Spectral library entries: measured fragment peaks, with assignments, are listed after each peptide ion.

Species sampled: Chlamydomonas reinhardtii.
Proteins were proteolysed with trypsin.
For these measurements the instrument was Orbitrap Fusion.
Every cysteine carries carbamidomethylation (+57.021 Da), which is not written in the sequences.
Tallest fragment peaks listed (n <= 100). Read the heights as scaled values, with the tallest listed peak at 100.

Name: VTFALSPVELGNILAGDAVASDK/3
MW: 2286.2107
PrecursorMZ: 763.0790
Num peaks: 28
173.129 8 a2
181.085 8
201.123 12 b2
249.125 9 int TF
320.160 10 int TFA
326.171 12 int PVE
330.180 14 b3-H2O
349.173 18 y3
414.200 9 int ELGN
419.230 17 b4
420.209 55 y4
433.245 14 int TFAL
488.245 13
519.272 9 y5
532.313 11 b5
590.313 27 y6
601.332 9 b6-H2O
610.315 12
697.344 11
705.345 9 y7
723.398 11
793.411 10
810.434 10
833.399 100 y9
946.484 91 y10
1230.618 17 y13
1343.723 10 y14
1707.512 13
Est. probability: 99%